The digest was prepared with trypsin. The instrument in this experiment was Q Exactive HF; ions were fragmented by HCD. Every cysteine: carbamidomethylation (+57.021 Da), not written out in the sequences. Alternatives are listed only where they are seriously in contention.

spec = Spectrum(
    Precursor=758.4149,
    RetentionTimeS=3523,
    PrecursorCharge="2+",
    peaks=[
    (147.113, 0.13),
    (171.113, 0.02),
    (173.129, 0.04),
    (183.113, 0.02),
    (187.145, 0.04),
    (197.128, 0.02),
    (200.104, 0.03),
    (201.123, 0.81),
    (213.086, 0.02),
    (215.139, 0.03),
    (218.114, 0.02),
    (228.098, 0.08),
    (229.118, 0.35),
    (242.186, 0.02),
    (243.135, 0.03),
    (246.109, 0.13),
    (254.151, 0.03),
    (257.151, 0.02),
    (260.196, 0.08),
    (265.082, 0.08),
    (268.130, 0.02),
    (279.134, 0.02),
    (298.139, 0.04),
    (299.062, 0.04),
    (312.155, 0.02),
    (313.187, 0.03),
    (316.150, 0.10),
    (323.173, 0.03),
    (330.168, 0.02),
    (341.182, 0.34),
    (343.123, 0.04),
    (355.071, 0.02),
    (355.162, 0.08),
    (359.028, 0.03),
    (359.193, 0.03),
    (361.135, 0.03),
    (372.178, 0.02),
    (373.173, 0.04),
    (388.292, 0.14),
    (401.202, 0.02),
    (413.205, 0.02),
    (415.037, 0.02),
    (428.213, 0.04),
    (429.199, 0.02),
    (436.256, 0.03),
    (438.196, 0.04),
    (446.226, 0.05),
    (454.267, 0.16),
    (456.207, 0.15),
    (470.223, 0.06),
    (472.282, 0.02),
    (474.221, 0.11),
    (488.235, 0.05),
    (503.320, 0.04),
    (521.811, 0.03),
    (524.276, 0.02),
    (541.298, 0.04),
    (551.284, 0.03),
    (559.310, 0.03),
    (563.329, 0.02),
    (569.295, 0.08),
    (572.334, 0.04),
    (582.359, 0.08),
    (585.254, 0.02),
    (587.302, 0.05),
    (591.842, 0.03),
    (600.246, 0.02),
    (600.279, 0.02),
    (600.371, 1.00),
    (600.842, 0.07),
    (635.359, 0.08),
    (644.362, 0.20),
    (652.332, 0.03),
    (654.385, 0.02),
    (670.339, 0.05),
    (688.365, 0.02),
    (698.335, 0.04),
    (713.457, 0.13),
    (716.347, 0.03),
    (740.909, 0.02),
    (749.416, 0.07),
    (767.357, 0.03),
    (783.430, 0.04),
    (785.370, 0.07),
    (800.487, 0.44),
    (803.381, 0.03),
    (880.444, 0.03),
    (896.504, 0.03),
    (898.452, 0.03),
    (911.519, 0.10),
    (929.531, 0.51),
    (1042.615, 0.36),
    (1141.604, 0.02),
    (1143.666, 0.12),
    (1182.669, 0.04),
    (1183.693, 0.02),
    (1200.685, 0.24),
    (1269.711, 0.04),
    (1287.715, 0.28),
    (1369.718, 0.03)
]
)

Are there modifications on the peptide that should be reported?
None to report.

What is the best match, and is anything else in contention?
  DLSGTLESIPDKLK, probability 0.99

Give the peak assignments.
147.113 -> y1, 260.196 -> y2, 388.292 -> y3, 503.320 -> y4, 600.371 -> y5, 713.457 -> y6, 800.487 -> y7, 929.531 -> y8, 1042.615 -> y9, 521.811 -> y9(2+), 1143.666 -> y10, 572.334 -> y10(2+), 1200.685 -> y11, 600.842 -> y11(2+), 1287.715 -> y12, 644.362 -> y12(2+), 229.118 -> b2, 316.150 -> b3, 373.173 -> b4, 474.221 -> b5, 587.302 -> b6, 716.347 -> b7, 803.381 -> b8, 1369.718 -> b13, 242.186 -> y2-H2O, 582.359 -> y5-H2O, 911.519 -> y8-H2O, 563.329 -> y10-H2O(2+), 1182.669 -> y11-H2O, 591.842 -> y11-H2O(2+), 1269.711 -> y12-H2O, 635.359 -> y12-H2O(2+), 298.139 -> b3-H2O, 355.162 -> b4-H2O, 456.207 -> b5-H2O, 569.295 -> b6-H2O, 698.335 -> b7-H2O, 785.370 -> b8-H2O, 898.452 -> b9-H2O, 201.123 -> a2, 446.226 -> a5, 559.310 -> a6, 749.416 -> p-H2O(2+), 187.145 -> internal TL-CO, 197.128 -> internal TL-H2O, 213.086 -> internal PD, 215.139 -> internal TL, 228.098 -> internal SGT-H2O, 243.135 -> internal LE, 246.109 -> internal SGT, 312.155 -> internal LES-H2O, 330.168 -> internal LES, 341.182 -> internal PDK, 359.193 -> internal LSGT, 401.202 -> internal GTLE, 413.205 -> internal SIPD, 454.267 -> internal IPDK

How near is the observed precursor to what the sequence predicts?
-2.6 ppm, based on a calculated m/z of 758.4169.

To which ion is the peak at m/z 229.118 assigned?
m/z: 229.118 | Ion: b2 | Description: the first 2 residues (DL), charge 1+

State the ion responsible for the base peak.
The peak at m/z 600.371 comes from y5, that is, the last 5 residues (PDKLK), charge 1+.